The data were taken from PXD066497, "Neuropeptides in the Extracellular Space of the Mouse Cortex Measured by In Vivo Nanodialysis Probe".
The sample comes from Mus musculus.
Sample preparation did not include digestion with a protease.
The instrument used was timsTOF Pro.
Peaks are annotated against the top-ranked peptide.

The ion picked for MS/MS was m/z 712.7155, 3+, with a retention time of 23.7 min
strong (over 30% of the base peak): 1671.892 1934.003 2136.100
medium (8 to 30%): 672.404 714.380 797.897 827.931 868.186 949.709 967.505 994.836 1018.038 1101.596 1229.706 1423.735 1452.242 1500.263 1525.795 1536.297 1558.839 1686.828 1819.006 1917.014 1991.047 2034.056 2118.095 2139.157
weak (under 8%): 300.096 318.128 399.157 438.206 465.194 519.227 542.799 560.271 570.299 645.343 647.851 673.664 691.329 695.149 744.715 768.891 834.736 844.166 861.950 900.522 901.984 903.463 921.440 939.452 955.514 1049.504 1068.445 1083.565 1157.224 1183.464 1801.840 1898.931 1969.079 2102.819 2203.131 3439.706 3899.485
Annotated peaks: y6 = 672.40 | y8 +LD = 900.52 | y10 +SN = 1101.60 | y11 +K = 1229.71 | y14 +DTI = 1558.84 | y16 +FL = 1819.01 | y17 +D = 1934.00 | y17++ = 967.51 | y17+++ = 645.34 | y18++ +T = 1018.04 | b3 +TTD = 318.13 | b4 +F = 465.19 | y10-H2O = 1083.57 | y10-NH3++ = 542.80 | y17-NH3 = 1917.01 | b5-H2O = 560.27
Suggested sequence: TTDFLDTIKSNLDRALGKQ, 99%
Explained intensity: 30%
Source protein: Isocitrate dehydrogenase [NADP], mitochondrial (Idh2, P54071)
Order not shown by the fragments: D6-I8, S10-N11, L12-D13, R14-Q19